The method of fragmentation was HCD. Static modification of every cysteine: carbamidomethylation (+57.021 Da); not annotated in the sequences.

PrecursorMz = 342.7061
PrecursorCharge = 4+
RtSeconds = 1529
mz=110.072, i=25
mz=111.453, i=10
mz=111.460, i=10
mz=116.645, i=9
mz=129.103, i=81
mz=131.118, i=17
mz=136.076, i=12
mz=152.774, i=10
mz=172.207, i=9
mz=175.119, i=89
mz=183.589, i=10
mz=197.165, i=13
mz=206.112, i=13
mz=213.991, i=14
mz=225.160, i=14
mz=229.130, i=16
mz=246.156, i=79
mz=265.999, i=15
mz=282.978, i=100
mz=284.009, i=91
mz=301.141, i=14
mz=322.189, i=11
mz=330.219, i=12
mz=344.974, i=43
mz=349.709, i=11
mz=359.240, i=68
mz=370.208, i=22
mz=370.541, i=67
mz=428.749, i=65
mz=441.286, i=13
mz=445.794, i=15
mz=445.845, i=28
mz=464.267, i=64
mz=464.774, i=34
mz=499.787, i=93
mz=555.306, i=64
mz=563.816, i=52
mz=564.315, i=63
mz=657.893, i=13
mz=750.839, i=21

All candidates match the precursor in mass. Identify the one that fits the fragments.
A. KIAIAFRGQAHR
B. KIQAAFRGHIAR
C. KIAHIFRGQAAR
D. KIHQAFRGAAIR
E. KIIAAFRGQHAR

(B)
Totals of matched b and y ions: 2 for A, 8 for B, 3 for C, 3 for D and 3 for E.

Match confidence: 99%
Peak identities:
y1: 175.119
y2: 246.156
y3: 359.240
y7++: 428.749
y8++: 464.267
y9++: 499.787
y10++: 563.816
b4: 441.286
y2-NH3: 229.130
y10-NH3++: 555.306
b2-NH3: 225.160
internal HIA: 322.189
imm H: 110.072
y10++ isotope: 564.315